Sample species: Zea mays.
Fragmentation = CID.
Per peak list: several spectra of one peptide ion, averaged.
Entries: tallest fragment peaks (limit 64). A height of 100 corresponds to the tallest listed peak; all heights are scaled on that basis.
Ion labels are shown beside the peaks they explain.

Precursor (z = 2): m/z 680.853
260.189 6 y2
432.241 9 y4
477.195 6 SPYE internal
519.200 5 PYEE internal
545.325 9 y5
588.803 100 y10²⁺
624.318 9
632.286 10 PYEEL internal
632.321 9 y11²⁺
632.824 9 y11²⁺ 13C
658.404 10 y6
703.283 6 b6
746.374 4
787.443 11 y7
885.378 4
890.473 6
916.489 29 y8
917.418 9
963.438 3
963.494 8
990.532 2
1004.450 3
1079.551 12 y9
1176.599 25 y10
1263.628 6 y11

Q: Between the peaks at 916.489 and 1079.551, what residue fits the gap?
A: The match is tyrosine (Y): gap 163.062, residue mass 163.063.

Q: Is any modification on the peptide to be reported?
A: No, none to report.

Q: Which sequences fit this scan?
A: PSPYEELIGDIK (confidence 0.99)

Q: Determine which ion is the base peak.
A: m/z 588.803 is identified as y10²⁺, representing the last 10 residues (PYEELIGDIK), charge 2+.

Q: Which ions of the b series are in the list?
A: b6.

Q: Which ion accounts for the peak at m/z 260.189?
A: Identity of m/z 260.189: y2 - the last 2 residues (IK), charge 1+.